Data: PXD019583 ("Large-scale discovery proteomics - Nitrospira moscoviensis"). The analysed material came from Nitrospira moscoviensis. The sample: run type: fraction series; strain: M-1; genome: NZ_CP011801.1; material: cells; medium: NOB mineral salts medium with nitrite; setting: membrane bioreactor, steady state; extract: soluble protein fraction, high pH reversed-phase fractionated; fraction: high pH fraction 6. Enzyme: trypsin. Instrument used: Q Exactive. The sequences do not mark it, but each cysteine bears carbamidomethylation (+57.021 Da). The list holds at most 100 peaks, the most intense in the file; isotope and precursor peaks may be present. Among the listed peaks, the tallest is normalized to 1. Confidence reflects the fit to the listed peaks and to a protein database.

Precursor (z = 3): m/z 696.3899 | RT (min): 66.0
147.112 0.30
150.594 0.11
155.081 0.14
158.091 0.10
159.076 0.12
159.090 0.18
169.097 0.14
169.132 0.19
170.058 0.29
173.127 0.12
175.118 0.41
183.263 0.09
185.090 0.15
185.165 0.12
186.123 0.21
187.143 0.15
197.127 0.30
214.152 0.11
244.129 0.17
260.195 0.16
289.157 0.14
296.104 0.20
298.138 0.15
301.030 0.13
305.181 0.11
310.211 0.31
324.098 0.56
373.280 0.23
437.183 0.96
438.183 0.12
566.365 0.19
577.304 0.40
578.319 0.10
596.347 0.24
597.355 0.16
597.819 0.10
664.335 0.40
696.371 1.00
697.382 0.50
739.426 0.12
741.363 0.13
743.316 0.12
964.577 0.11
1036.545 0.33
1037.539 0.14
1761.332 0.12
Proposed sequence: AGKPVILVDASPAEAAFFRK (prob. 0.90)
Molecular formula: C97H155N25O26; Precursor error: -4.6 ppm; Share of listed intensity explained: 12%; Backbone bonds with an ion: 6 of 19; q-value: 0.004; Source protein: Cytochrome (NITMOv2_4827, A0A0K2GJR4); Position in protein: 118-137; Organism: Nitrospira moscoviensis; Observed mass: 2086.148 Da
Assignments: y1 at 147.112, b4-NH3(2+) at 169.097, b6 at 566.365, y11(2+) at 597.819, y6 at 739.426, b10 at 964.577, y9 at 1036.545